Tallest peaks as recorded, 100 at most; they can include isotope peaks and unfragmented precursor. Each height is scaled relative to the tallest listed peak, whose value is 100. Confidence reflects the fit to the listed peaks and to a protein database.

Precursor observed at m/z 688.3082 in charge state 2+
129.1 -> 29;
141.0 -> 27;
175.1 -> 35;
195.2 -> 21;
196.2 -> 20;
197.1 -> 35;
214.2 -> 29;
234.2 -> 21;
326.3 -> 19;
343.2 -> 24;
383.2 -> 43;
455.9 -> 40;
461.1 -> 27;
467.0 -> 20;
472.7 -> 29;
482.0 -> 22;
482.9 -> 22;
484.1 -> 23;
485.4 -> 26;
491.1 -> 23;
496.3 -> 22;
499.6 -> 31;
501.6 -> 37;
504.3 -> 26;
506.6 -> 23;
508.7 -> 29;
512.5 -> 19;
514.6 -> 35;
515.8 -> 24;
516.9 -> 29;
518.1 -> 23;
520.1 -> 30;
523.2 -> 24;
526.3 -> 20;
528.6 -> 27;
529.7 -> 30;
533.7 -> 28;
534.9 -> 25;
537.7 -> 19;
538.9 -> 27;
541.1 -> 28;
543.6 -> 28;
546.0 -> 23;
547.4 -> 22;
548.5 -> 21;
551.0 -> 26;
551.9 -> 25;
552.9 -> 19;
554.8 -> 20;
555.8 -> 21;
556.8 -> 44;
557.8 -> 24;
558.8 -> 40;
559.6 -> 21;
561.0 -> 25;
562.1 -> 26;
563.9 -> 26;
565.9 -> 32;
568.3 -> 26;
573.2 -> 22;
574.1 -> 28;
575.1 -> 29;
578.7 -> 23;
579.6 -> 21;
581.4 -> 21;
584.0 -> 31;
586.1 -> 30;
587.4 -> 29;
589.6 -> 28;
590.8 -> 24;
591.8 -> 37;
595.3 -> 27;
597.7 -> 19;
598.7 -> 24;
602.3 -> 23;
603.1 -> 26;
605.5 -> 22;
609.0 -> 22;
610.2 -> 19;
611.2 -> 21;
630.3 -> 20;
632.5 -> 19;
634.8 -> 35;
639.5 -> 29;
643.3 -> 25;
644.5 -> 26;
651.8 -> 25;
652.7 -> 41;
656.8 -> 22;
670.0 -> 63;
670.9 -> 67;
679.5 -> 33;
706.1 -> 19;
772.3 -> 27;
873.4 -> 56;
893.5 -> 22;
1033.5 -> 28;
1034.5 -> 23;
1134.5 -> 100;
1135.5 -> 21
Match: QLTC[Carbamidomethyl]TEEMAHR, probability 0.99
Formula: C54H90N18O20S2; Theoretical neutral mass: 1374.6020 Da; Matched intensity: 17%; Bond coverage: 7 of 10; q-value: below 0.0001; Source protein: Na(+)/H(+) exchange regulatory cofactor NHE-RF2 (Nherf2, Q9JHL1); Protein's organism: Mus musculus; Observed mass: 1374.602 Da; Order not fixed by the main ion series: Q1-L2, E7-M8, A9-H10
Interpreted peaks:
ion	m/z
y1	175.1
y3	383.2
y5	643.3
y6	772.3
y7	873.4
y8	1033.5
y9	1134.5
b3	343.2
b3-NH3	326.3
a2	214.2
parent-H2O++	679.5
y8 M+1	1034.5
y9 M+1	1135.5

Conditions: Source species: Mus musculus. Digestion was done with trypsin. The fragment scans are low resolution (about ±0.5 m/z).